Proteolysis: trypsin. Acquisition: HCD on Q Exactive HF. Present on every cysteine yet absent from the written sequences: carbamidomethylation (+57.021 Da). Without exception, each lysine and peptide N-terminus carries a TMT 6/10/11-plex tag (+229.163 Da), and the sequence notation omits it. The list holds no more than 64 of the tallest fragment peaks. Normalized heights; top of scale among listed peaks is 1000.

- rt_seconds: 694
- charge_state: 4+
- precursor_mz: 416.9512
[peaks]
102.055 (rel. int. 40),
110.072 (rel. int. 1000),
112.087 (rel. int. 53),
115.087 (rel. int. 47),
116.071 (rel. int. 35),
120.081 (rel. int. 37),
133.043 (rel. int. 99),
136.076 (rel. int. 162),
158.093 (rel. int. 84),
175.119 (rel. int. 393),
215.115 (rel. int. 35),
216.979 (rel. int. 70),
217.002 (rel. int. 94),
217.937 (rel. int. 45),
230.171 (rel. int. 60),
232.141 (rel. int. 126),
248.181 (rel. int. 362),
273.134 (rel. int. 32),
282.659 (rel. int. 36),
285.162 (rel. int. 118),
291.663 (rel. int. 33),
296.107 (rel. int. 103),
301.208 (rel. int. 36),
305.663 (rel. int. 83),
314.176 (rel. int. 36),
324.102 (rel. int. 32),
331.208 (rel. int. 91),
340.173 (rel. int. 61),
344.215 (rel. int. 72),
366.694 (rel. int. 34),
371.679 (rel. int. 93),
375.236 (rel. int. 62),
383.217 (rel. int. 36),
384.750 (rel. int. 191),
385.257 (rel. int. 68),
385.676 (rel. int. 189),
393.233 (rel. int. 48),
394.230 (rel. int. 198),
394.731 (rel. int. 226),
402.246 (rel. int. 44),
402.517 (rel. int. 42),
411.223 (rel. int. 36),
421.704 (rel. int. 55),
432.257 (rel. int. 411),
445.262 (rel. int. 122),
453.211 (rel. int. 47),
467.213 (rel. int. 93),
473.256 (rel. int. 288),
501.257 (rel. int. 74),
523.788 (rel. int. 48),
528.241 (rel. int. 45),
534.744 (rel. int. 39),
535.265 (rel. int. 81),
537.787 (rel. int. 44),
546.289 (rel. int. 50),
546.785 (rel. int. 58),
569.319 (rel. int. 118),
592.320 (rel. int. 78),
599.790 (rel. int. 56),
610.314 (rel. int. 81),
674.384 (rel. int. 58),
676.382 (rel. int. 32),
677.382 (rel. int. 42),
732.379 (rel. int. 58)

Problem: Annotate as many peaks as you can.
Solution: y1 at 175.119 | y3 at 375.236 | y4 at 432.257 | y5 at 569.319 | y5^2+ at 285.162 | y6 at 732.379 | y6^2+ at 366.694 | y8^2+ at 528.241 | b2 at 344.215 | b3 at 473.256 | b4 at 610.314 | b4^2+ at 305.663 | b5^2+ at 385.676 | b6^2+ at 467.213 | y1-NH3 at 158.093 | a3 at 445.262 | internal CY-CO at 296.107 | internal CY at 324.102 | imm E at 102.055 | imm H at 110.072 | imm R-NH3 at 112.087 | imm C(cam) at 133.043 | imm Y at 136.076 | tag ion at 230.171

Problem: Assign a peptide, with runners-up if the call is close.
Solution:
* GGEHCYYHGSIR [99%]